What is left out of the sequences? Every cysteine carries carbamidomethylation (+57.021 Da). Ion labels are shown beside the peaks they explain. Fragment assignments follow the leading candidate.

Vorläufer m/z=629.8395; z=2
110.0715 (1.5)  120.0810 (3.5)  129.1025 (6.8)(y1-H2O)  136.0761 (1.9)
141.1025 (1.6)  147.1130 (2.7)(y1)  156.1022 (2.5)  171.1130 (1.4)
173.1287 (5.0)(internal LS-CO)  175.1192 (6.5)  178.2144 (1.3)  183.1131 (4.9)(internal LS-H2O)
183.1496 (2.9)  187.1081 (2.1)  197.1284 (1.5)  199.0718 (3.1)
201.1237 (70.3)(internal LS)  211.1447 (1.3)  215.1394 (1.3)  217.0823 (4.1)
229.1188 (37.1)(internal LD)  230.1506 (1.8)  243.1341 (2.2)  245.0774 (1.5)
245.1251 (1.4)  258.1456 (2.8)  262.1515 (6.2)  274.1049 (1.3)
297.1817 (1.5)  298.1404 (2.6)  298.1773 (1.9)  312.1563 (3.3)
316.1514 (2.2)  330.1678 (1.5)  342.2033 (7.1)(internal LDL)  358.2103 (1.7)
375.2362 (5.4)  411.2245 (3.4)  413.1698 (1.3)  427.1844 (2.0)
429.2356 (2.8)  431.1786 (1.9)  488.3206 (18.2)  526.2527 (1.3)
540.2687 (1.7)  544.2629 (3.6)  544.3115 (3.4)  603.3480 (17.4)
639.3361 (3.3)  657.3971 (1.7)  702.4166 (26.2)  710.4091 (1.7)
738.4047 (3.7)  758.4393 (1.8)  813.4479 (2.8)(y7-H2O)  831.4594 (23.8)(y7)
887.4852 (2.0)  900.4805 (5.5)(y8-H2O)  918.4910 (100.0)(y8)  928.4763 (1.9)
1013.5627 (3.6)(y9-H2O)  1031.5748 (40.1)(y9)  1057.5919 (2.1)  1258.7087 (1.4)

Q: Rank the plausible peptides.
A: (+42.01)-NALSQTNLDLK
Certainty: 99%

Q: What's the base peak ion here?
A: The ion y8 accounts for m/z 918.4910: the last 8 residues (SQTNLDLK), charge 1+.

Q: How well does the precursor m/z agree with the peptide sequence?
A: Computed m/z 629.8355, giving +6.3 ppm error.